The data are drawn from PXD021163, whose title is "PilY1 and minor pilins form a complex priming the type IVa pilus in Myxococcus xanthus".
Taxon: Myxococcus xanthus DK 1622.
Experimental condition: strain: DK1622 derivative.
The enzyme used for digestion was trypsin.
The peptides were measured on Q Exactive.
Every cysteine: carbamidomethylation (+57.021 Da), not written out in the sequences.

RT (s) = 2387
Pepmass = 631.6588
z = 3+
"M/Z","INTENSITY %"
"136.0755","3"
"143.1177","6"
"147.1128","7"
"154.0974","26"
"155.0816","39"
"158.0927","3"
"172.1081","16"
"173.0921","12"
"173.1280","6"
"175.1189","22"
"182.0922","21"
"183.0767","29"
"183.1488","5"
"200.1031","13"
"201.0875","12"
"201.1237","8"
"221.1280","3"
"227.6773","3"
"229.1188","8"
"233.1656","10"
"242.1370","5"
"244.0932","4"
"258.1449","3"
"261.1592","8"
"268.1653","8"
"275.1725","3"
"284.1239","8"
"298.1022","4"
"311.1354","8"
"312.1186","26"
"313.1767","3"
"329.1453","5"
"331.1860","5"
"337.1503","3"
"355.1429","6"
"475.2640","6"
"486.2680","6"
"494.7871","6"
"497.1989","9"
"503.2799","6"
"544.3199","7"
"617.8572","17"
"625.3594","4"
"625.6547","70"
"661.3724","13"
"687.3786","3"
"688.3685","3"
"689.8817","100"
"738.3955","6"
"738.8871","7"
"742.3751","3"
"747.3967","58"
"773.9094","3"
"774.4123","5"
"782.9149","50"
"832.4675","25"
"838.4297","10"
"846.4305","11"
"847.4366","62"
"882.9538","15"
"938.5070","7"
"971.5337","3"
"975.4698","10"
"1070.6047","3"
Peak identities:
* 175.1189 = y1 +R
* 475.2640 = y4 +QAT
* 832.4675 = y7 +PFI
* 494.7871 = y8²⁺ +R
* 544.3199 = y9²⁺ +V
* 617.8572 = y10²⁺ +F
* 661.3724 = y11²⁺ +S
* 689.8817 = y12²⁺ +G
* 747.3967 = y13²⁺ +D
* 782.9149 = y14²⁺ +A
* 847.4366 = y15²⁺ +E
* 882.9538 = y16²⁺ +A
* 200.1031 = b2 +QA
* 329.1453 = b3 +E
* 158.0927 = y1-NH3
* 971.5337 = y8-NH3
* 1070.6047 = y9-NH3
* 738.3955 = y13-H2O²⁺
* 738.8871 = y13-NH3²⁺
* 773.9094 = y14-H2O²⁺
* 838.4297 = y15-H2O²⁺
* 182.0922 = b2-H2O
* 183.0767 = b2-NH3
* 311.1354 = b3-H2O
* 312.1186 = b3-NH3
* 497.1989 = b5-H2O
* 172.1081 = a2
* 625.6547 = precursor-H2O³⁺
* 155.0816 = int AT-H2O
* 173.0921 = int AT
* 201.0875 = int AE
* 233.1656 = int FI-CO
* 244.0932 = int ADG
* 261.1592 = int FI
* 486.2680 = int PFIQ
* 774.4123 = y14-H2O²⁺ 13C
Top hit: QAEADGSFVRPFIQATR - firm, 99%
Mods: none
Theoretical neutral mass: 1891.9541 Da
Explained intensity: 81%
Bonds covered: 12 of 16
Protein match: Lipoprotein (MXAN_6381, Q1CYL8)
Location: 382-398
Species: Myxococcus xanthus
Order taken from the database: P11-I13, Q14-T16